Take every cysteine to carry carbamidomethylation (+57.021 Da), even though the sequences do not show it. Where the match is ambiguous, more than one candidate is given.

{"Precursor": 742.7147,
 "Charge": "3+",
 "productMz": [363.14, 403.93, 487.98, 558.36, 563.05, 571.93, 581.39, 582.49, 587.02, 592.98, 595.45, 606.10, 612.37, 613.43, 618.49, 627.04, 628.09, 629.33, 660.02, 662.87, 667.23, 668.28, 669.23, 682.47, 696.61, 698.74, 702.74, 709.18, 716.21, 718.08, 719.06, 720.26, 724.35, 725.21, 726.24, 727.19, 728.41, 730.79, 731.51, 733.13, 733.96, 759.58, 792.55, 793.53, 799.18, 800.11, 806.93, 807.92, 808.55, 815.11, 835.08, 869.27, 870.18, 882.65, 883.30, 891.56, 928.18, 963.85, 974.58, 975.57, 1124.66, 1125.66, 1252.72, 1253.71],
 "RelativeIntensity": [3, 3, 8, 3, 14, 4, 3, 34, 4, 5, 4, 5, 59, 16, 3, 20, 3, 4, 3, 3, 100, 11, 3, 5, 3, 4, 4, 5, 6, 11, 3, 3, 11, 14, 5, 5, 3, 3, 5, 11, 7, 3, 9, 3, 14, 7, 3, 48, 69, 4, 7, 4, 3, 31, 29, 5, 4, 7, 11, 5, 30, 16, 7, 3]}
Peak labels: {"y5": 558.36, "y6": 629.33, "y7": 792.55, "y8": 891.56, "y11": 1252.72, "y11++": 627.04, "y14++": 759.58, "y15++": 807.92, "b7": 612.37, "b11": 974.58, "b11++": 487.98, "b13++": 587.02, "b15++": 718.08, "b17++": 835.08, "b18++": 928.18, "b7-NH3": 595.45, "y15-H2O++ or b16++": 799.18, "b7 M+1": 613.43, "y7 M+1": 793.53, "b11 M+1": 975.57, "y11 M+1": 1253.71}
Top hit: RGGAAAQPPPAPTYVYAWAGPK, firm
Elemental formula: C104H152N28O27
Monoisotopic mass: 2225.1382 Da
Precursor mass error: -7.1 ppm
Cleavages seen: 9 of 21
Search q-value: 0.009
Organism: Chlamydomonas reinhardtii
Peptide ends: one end was not made by the enzyme
Order taken from the database: R1-Q7, P9-A11, P12-T13, A19-K22

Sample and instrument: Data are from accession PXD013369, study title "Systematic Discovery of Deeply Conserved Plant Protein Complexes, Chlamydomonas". Taxonomy: Chlamydomonas reinhardtii. The digest was prepared with trypsin. The fragment scans are low resolution (about ±0.5 m/z).